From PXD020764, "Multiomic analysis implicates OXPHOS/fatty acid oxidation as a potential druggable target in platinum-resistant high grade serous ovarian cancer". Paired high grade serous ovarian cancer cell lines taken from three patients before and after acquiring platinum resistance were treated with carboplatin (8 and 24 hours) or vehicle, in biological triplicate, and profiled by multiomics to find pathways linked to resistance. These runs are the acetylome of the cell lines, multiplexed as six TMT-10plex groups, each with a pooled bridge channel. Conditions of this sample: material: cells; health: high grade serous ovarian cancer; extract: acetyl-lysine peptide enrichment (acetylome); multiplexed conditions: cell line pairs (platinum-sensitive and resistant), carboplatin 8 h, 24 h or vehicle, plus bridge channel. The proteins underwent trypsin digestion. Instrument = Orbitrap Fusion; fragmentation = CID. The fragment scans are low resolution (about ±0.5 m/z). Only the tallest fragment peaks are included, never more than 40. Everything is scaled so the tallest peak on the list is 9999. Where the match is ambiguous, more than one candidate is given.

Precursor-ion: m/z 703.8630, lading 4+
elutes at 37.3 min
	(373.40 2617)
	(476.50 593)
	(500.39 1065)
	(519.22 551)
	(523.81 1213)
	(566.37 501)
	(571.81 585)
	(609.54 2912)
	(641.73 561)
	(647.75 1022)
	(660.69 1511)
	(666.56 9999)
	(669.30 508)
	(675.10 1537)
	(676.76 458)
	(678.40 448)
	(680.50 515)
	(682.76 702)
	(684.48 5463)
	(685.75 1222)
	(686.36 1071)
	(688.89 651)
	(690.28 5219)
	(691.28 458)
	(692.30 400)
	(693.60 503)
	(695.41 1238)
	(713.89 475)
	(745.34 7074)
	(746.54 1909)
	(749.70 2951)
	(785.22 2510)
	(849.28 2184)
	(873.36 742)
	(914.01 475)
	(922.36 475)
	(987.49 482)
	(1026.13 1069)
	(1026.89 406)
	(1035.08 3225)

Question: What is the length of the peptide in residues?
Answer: It contains 22 residues.

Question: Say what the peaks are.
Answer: 373.40 = y6^2 | 519.22 = y4 | 523.81 = b11^3 | 571.81 = b6^2 | 609.54 = b13^3 | 647.75 = b14^3 | 666.56 = b15^3 or b2-H2O | 684.48 = b2 | 685.75 = b8^2 | 690.28 = b16^3 | 745.34 = y6 | 746.54 = y6 iso1 | 749.70 = b10^2 | 785.22 = b11^2 | 849.28 = b12^2 | 873.36 = y8 | 987.49 = y9

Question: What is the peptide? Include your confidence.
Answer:
  (tmt)-K(tmt)PEESLGK(ac)GAAQENGAPEC(cam)SPR: 0.99